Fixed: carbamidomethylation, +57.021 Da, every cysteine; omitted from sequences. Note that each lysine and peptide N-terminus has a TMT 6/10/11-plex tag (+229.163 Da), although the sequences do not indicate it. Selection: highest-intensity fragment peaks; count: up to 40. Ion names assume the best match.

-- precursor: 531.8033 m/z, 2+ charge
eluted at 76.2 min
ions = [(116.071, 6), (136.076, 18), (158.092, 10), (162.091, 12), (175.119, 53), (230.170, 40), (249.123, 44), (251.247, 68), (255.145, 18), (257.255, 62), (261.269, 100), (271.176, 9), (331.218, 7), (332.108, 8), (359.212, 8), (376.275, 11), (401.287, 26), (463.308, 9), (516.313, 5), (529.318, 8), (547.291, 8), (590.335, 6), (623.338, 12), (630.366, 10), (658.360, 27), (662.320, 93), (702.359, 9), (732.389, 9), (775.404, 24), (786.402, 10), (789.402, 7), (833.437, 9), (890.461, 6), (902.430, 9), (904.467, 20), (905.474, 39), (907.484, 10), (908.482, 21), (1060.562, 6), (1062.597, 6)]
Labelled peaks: y1+ = 175.119 | y3+ = 401.287 | y4+ = 516.313 | y6+ = 732.389 | b1+ = 331.218 | b3+ = 547.291 | b4+ = 662.320 | b5+ = 775.404 | y1-NH3+ = 158.092 | y2-NH3+ = 271.176 | parent+ = 1062.597 | int. SED = 332.108 | cleaved tag = 230.170
Leading candidate: TSEDLLR - 98%
Elemental formula: C42[13C]4H80N11[15N]O16
Mass error: +0.1 ppm
Taxon: Mytilus galloprovincialis

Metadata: The sample under study is from Mytilus galloprovincialis. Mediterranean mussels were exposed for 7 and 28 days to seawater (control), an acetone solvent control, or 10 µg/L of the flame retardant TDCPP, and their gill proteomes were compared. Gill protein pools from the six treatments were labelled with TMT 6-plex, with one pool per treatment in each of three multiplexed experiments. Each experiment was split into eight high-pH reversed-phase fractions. Experimental condition: run type: fraction series; material: gills; mixed conditions: control, solvent control (acetone) and TDCPP 10 µg/L at 7 and 28 days; extract: high pH reversed-phase peptide fraction; fraction: fraction 2. The peptides result from digestion with trypsin. What were the spectra measured on? LTQ Orbitrap Elite.